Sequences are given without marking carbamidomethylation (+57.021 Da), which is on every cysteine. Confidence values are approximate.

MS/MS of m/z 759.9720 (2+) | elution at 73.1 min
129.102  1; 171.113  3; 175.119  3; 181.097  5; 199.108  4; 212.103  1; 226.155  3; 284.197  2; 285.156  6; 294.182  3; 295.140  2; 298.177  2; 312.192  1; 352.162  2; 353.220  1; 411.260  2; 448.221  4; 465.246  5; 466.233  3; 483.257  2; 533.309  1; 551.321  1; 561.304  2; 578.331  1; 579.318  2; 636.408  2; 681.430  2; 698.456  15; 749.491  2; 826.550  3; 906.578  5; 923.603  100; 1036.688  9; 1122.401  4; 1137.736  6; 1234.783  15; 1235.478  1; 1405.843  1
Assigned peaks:
mz,ion
175.119,y1
698.456,y6
826.550,y7
923.603,y8
1036.688,y9
1137.736,y10
1234.783,y11
1405.843,y13
171.113,b2
285.156,b3
483.257,b5
681.430,y6-NH3
906.578,y8-NH3
465.246,b5-H2O
466.233,b5-NH3
578.331,b6-H2O
579.318,b6-NH3
551.321,b11-NH3++
181.097,int PT-H2O
199.108,int PT
212.103,int NP
226.155,int PK
294.182,int PTI-H2O
298.177,int PSI
312.192,int PTI
411.260,int PSII
636.408,int PKPSII
Candidate sequences:
- LGNPTIPKPSIILR 99%
Molecular formula: C70H123N19O18; Calculated monoisotopic mass: 1517.9293 Da; Mass error: +0.1 ppm; Matched intensity: 90%; Cleavages seen: 9 of 13; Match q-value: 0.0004; Source protein: Amine oxidase domain-containing protein (g.28406, A0A1B6GBZ3); Observed mass: 1517.929 Da; Stretches of unproven order: P9-L13

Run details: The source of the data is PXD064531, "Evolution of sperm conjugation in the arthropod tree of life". The sample: organism: Cuerna striata; material: spermatostyles (pooled from several males); extract: SDS-PAGE gel slice, in-gel tryptic digest; fraction: gel slice 3. For digestion, trypsin was used. These spectra were measured on Orbitrap Fusion Lumos.